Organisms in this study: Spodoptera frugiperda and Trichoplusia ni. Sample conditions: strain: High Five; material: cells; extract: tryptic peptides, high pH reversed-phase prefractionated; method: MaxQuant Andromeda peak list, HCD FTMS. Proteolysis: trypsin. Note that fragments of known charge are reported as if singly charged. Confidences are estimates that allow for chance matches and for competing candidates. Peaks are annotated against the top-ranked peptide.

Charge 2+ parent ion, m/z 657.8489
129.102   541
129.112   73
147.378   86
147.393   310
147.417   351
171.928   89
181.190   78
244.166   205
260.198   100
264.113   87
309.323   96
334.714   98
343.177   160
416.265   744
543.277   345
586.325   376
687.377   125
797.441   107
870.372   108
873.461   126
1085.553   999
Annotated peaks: y2 = 260.198, y5 = 586.325, y6 = 687.377, y8 = 873.461, y10 = 1085.553, y10++ = 543.277, y1-H2O = 129.102
Putative peptide: KTPDSVTPNDLK
Est. probability: 90%
PTMs: none; Molecular formula: C56H95N15O21; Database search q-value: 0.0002; Protein match: ABC-type glutathione-S-conjugate transporter (LOC113497341, A0A7E5VWF1); Position in protein: 912-923; Species: Trichoplusia ni; Measured neutral mass: 1313.683 Da